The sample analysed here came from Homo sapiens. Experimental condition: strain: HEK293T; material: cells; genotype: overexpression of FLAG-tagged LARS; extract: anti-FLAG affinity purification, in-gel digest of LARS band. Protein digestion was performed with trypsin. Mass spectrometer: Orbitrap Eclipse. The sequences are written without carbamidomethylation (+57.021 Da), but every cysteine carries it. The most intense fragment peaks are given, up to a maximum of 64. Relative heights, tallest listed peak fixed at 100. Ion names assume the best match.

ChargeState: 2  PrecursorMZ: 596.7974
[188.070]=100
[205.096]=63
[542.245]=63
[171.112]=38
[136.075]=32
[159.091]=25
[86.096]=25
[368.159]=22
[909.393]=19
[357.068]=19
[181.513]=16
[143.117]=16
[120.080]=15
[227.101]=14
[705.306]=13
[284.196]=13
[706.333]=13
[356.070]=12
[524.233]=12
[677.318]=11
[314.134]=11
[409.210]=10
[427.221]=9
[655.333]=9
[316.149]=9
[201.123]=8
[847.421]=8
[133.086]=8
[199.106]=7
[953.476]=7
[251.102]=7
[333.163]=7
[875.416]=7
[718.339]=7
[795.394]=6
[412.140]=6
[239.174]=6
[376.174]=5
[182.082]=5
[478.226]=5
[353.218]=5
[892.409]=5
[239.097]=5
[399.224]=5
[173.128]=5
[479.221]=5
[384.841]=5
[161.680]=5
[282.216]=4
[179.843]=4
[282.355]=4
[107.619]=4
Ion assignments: 205.096 y1 | 368.159 y2 | 909.393 y7 | 171.112 b2 | 284.196 b3 | 143.117 a2 | 314.134 internal PES | 316.149 internal SLD | 542.245 internal PESLD | 705.306 internal PESLDY | 86.096 L/I immonium | 136.075 Y immonium | 159.091 W immonium
Candidates, best first:
#1 GLLPESLDYW (prob. 65%)
#2 anything else (prob. 35%)
Neutral mass: 1191.580 Da